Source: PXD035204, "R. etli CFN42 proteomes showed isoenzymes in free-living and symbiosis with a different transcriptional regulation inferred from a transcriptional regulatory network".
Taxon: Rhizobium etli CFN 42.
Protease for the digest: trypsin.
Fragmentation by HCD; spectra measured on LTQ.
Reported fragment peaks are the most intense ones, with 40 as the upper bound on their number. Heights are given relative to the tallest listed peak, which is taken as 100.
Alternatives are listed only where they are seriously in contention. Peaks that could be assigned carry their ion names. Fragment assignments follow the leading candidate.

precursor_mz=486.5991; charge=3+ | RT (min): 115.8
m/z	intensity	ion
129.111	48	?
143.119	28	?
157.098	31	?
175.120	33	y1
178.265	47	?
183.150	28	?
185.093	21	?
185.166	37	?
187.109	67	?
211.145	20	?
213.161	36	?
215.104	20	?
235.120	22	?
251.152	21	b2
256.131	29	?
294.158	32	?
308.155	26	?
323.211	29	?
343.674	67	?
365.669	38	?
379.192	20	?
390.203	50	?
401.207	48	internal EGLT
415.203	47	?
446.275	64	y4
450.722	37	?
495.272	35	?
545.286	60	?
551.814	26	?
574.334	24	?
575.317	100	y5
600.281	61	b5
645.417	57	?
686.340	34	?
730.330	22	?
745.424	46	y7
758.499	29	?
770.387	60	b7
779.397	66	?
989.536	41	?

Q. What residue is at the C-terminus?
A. Arginine [R].

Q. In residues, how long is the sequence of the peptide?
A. It contains 13 residues.

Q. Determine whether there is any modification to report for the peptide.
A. No reportable modification.

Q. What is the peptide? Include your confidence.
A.
#1 HIAYDIGIEGLTR (confident, 99%)
Probably mixed in: SPAVLPLPHPSWR (3+), giving 185.093 = b2, 256.131 = b3, 545.286 = y4, 779.397 = y6, 989.536 = y8